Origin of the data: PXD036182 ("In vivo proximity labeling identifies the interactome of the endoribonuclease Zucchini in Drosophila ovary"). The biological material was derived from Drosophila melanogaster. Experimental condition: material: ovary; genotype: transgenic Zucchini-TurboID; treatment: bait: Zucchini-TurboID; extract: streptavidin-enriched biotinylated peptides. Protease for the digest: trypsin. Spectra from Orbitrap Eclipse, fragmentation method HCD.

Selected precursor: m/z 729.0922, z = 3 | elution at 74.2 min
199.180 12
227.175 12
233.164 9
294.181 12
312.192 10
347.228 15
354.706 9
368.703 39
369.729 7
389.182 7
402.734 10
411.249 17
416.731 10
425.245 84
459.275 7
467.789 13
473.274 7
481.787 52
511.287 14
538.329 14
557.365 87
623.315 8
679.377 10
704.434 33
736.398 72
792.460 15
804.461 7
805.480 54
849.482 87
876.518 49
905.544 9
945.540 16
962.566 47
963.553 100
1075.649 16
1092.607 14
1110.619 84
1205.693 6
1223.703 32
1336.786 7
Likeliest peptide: (+57.02)-LPKDPQILLFSATFPLTVK
Certainty: 50%
Alternative assignments: LPK(+57.02)DPQILLFSATFPLTVK 20%; other 30%
The peaks do not settle the modification site.
Matched peaks for the leading candidate:
199.180 12 int. IL-CO
227.175 12 int. IL
233.164 9 unassigned
294.181 12 int. PLT-H2O
312.192 10 int. PLT
347.228 15 y3
354.706 9 unassigned
368.703 39 b6++
369.729 7 unassigned
389.182 7 unassigned
402.734 10 unassigned
411.249 17 unassigned
416.731 10 b7-NH3++
425.245 84 b7++
459.275 7 unassigned
467.789 13 unassigned
473.274 7 b8-NH3++
481.787 52 b8++
511.287 14 b4
538.329 14 b9++
557.365 87 y5
623.315 8 unassigned
679.377 10 int. PKDPQI
704.434 33 y6
736.398 72 b6
792.460 15 unassigned
804.461 7 unassigned
805.480 54 y7
849.482 87 b7
876.518 49 y8
905.544 9 unassigned
945.540 16 b8-NH3
962.566 47 b8
963.553 100 y9
1075.649 16 b9
1092.607 14 y10-H2O
1110.619 84 y10
1205.693 6 b10-NH3
1223.703 32 y11
1336.786 7 y12